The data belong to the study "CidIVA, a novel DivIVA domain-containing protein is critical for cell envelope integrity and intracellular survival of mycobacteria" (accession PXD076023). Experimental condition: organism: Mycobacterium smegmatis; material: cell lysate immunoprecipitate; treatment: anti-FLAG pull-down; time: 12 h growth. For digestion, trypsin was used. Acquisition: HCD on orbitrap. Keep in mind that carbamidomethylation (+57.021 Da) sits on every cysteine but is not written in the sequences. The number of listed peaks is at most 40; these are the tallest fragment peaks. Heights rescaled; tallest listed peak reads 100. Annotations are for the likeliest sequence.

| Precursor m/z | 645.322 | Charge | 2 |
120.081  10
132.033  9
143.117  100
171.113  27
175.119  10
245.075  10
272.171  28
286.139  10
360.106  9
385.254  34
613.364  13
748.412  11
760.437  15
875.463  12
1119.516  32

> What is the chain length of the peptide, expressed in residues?
Residues: 11.

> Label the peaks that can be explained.
- 175.12: y1
- 272.17: y2
- 385.25: y3
- 613.36: y5
- 760.44: y6
- 875.46: y7
- 171.11: b2
- 286.14: b3
- 143.12: a2
- 245.08: internal-DE
- 360.11: internal-DED
- 120.08: imm F

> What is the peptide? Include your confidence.
GIDEDFLDLPR (confidence 99%)

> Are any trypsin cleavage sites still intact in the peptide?
No.